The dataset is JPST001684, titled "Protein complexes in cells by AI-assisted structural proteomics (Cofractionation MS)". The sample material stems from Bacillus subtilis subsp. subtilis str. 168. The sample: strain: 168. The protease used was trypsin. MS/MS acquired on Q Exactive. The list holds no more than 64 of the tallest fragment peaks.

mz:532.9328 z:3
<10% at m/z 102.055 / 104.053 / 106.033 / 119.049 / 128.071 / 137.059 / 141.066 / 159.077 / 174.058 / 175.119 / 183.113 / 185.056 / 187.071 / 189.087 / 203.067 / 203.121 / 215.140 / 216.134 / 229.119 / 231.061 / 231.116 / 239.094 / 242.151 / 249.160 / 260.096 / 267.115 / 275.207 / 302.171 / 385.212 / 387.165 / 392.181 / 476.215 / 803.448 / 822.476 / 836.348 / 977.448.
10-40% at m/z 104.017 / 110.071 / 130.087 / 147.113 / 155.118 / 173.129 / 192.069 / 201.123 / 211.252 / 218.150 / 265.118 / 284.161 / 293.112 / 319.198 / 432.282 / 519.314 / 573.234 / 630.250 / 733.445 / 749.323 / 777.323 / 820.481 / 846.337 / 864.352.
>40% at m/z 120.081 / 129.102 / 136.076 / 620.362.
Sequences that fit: {"ADDRN(+0.98)GFSITSLTAK": "98%"}
Mods: deamidation on N5; Molecular formula: C67H109N19O26; Theoretical neutral mass: 1595.7791 Da; Mass error: -1.6 ppm; Matched intensity: 56%; Backbone bonds with an ion: 11 of 14; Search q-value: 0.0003; Source protein: Uncharacterized HTH-type transcriptional regulator YdhC (ydhC, O05494); Position in protein: 66-80; Observed mass: 1595.777 Da
Peaks accounted for: imm(F) (120.08); y1-H2O (129.10); y1-NH3 (130.09); y1 (147.11); a2 (159.08); b2 (187.07); internal TS (189.09); y2-NH3 (201.12); internal DD-CO (203.07); internal IT (215.14); y2 (218.15); internal DD (231.06); y3-NH3 (302.17); y3 (319.20); internal DDR (387.17); y4 (432.28); y5 (519.31); b5 (573.23); y6 (620.36); b6 (630.25); y7 (733.45); a7 (749.32); b7 (777.32); y8-NH3 (803.45); y8 (820.48); b8-H2O (846.34); b8 (864.35)